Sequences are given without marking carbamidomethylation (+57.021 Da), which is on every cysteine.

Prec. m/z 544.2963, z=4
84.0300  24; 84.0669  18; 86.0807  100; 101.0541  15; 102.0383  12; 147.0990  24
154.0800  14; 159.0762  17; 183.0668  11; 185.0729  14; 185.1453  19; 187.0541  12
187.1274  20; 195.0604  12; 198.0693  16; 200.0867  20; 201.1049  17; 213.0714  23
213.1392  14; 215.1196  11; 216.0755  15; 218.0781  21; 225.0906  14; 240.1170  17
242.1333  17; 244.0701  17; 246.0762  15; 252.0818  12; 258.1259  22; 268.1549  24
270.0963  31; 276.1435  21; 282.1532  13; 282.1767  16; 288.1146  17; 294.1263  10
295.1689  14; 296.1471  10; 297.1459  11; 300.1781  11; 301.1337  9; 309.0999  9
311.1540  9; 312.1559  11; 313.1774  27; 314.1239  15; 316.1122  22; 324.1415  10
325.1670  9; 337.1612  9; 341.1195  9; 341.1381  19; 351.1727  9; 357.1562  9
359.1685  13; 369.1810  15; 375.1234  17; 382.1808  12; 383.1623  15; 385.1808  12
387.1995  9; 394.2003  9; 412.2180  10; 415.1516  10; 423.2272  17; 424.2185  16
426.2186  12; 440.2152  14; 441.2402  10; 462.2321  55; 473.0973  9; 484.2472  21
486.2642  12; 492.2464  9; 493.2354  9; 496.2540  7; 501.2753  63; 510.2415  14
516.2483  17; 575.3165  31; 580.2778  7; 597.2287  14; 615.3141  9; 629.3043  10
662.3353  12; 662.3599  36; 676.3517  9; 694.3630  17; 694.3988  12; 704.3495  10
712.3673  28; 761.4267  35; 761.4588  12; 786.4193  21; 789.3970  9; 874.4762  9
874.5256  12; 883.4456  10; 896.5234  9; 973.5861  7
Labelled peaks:
423.2272 → b4-H2O
424.2185 → b4-NH3
441.2402 → b4
462.2321 → y3
575.3165 → y4
662.3599 → y5
712.3673 → b7-H2O
761.4267 → y6
973.5861 → y8
Peptide call: QAIQSTTIAGETVIVSIWEK (90%)
Modifications: none | Theoretical neutral mass: 2173.1630 Da | Bond coverage: 6 of 19 | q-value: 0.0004 | Precursor neutral mass: 2173.156 Da | Residues whose order the peaks leave open: Q1-Q4, S5-T12, V13-I14, W18-K20

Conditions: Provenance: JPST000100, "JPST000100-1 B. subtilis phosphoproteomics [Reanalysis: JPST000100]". The sample was taken from Bacillus subtilis. Recorded for this sample: extract: phosphopeptide enrichment. Cleavage enzyme: trypsin. The instrument was TripleTOF 5600.